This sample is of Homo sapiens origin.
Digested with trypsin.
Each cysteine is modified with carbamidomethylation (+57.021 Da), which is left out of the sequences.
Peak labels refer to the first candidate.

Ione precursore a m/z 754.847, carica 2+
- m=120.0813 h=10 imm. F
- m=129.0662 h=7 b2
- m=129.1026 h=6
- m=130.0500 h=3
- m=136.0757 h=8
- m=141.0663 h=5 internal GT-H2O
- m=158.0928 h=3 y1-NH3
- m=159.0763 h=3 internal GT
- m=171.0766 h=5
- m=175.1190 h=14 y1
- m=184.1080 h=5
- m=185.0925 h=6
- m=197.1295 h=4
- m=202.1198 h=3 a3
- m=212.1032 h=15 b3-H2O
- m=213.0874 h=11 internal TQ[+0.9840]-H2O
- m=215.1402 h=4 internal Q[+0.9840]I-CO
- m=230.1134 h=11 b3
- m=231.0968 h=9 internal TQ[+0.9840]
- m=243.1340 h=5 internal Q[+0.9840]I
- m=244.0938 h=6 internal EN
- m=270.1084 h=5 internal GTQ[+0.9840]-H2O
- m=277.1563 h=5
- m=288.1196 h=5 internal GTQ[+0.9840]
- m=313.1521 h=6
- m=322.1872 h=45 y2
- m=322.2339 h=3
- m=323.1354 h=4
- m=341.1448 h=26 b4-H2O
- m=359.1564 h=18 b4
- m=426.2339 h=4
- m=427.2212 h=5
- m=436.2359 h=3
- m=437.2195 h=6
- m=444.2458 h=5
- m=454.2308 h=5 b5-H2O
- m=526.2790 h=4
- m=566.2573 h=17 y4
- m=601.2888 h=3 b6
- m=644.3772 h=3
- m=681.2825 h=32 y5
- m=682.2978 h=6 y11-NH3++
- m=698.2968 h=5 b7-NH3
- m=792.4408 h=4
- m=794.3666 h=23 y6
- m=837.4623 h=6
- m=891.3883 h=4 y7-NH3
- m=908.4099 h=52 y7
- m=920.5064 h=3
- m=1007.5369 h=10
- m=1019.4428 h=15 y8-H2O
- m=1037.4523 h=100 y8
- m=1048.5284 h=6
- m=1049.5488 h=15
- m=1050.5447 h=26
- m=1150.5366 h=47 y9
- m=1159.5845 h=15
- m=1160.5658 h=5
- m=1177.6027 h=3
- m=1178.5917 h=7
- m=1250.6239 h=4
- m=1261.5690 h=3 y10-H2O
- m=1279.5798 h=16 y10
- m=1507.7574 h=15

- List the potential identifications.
  AGTQ[+0.9840]IENIDEDFR - 0.99

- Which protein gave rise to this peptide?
  Alpha-actinin-4 (ACTN4, O43707), residues 67 to 79.